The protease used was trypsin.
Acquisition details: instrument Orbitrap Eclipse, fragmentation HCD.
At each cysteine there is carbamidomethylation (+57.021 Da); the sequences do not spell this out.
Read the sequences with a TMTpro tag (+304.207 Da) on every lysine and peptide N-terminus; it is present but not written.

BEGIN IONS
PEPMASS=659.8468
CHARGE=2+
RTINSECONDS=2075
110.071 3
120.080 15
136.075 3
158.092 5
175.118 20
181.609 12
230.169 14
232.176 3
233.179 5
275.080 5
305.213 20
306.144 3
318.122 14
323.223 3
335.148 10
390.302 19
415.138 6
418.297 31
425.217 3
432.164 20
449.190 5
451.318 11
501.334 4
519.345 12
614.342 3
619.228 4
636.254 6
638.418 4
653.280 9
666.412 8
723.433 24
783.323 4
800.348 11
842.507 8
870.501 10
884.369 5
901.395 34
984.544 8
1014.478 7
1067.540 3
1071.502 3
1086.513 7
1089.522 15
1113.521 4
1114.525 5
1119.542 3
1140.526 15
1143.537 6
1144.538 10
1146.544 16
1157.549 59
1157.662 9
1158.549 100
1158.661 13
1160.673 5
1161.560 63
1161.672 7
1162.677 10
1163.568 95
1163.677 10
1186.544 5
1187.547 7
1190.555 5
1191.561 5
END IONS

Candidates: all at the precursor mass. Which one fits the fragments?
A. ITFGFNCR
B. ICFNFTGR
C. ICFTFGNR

Answer: A

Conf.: firm
Annotation:
901.395  y7
418.297  b1
723.433  b4
175.118  y1
305.213  tag ion
432.164  y3-NH3
390.302  a1
120.080  Imm-F
318.122  y2-NH3
519.345  b2
800.348  y6
870.501  b5
335.148  y2
653.280  y5
984.544  b6
666.412  b3
842.507  a5
636.254  y5-NH3
884.369  y7-NH3
158.092  y1-NH3
449.190  y3
638.418  a3
783.323  y6-NH3
501.334  b2-H2O
306.144  TFG internal